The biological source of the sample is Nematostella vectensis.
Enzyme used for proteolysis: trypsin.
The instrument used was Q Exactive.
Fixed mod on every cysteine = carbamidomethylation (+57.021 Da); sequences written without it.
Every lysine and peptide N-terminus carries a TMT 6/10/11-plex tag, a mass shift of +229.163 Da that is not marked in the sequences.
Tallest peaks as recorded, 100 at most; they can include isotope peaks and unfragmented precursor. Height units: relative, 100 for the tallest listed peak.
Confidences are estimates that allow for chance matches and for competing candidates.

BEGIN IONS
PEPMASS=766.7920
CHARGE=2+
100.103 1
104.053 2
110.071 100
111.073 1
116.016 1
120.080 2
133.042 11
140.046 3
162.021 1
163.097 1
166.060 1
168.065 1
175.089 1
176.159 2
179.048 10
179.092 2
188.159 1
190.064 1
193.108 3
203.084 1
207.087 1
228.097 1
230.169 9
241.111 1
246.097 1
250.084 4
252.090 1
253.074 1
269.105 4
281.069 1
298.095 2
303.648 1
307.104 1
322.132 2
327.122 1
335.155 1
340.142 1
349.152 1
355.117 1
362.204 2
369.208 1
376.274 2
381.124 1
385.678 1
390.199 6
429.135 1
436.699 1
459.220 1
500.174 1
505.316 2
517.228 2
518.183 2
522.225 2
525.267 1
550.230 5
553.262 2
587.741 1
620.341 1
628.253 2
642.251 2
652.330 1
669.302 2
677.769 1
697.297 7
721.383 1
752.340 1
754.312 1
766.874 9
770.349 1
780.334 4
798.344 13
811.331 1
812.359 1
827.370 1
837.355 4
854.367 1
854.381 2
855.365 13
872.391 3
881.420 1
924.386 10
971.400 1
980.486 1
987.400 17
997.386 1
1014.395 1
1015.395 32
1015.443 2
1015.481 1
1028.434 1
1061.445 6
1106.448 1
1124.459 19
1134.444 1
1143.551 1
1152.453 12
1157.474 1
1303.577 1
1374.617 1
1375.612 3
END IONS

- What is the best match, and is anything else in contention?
  - CCFTGCHMAC (prob. 0.99)

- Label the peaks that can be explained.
  104.053 Imm-M, 110.071 Imm-H, 111.073 Imm-H isotope, 120.080 Imm-F, 133.042 Imm-C(cam), 175.089 int. MA-CO, 179.048 y1, 203.084 int. MA, 230.169 intact tag, 241.111 int. HM-CO, 250.084 y2, 269.105 int. HM, 298.095 int. CH, 340.142 int. HMA, 355.117 int. GCH, 362.204 a1, 381.124 y3, 390.199 b1, 429.135 int. CHM, 500.174 y4-H2O, 518.183 y4, 550.230 b2, 642.251 b8^2, 669.302 a3, 677.769 b9^2, 697.297 b3, 770.349 a4, 780.334 b4-H2O, 798.344 b4, 827.370 a5, 837.355 b5-H2O, 855.365 b5, 987.400 a6, 997.386 b6-H2O, 1015.395 b6, 1124.459 a7, 1134.444 b7-H2O, 1152.453 b7